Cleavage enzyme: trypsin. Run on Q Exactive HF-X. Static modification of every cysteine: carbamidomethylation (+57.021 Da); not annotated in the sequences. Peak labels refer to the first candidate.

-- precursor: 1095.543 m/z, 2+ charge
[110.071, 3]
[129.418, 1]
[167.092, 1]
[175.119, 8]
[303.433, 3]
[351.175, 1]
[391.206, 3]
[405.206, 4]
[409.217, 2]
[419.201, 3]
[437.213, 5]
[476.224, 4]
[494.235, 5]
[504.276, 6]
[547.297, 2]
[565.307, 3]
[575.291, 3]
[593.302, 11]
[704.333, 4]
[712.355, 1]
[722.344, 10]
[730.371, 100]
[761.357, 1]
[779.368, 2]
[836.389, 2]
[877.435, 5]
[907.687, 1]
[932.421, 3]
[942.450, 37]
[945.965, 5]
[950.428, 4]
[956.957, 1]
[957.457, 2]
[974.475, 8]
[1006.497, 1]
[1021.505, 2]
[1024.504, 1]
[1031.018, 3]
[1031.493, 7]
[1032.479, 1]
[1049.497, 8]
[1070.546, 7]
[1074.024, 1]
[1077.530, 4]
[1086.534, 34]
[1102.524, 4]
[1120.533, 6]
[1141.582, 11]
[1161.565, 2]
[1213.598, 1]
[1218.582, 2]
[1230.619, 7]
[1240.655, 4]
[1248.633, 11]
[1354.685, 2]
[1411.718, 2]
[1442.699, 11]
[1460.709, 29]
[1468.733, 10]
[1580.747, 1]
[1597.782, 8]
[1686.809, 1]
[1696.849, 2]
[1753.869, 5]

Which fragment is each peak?
175.12: y1, 405.21: y3, 504.28: y4, 730.37: y6, 942.45: y8, 1070.55: y9, 1141.58: y10, 1240.66: y11, 1354.69: y12, 1411.72: y13, 1468.73: y14, 1597.78: y15, 1696.85: y16, 1753.87: y17, 877.44: y17^2, 945.97: y18^2, 974.48: y19^2, 1031.02: y20^2, 437.21: b4, 494.24: b5, 593.30: b6, 722.34: b7, 779.37: b8, 836.39: b9, 950.43: b10, 1049.50: b11, 1120.53: b12, 1248.63: b13, 1460.71: b15, 1686.81: b17, 712.36: y6-H2O, 1580.75: y15-NH3, 419.20: b4-H2O, 476.22: b5-H2O, 575.29: b6-H2O, 704.33: b7-H2O, 761.36: b8-H2O, 932.42: b10-H2O, 1031.49: b11-H2O, 1032.48: b11-NH3, 1102.52: b12-H2O, 1230.62: b13-H2O, 1442.70: b15-H2O, 409.22: a4, 565.31: a6, 1021.51: a11, 1086.53: prec-H2O^2, 351.18: int GHGV, 110.07: imm H

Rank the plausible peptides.
ELGHGVEGGNVAKPDPEVTER
ID confidence: almost certain

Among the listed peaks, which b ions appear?
b4, b5, b6, b7, b8, b9, b10, b11, b12, b13, b15 and b17.

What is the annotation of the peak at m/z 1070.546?
m/z 1070.546 is labelled y9, which refers to the last 9 residues (KPDPEVTER), charge 1+.

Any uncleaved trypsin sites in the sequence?
None.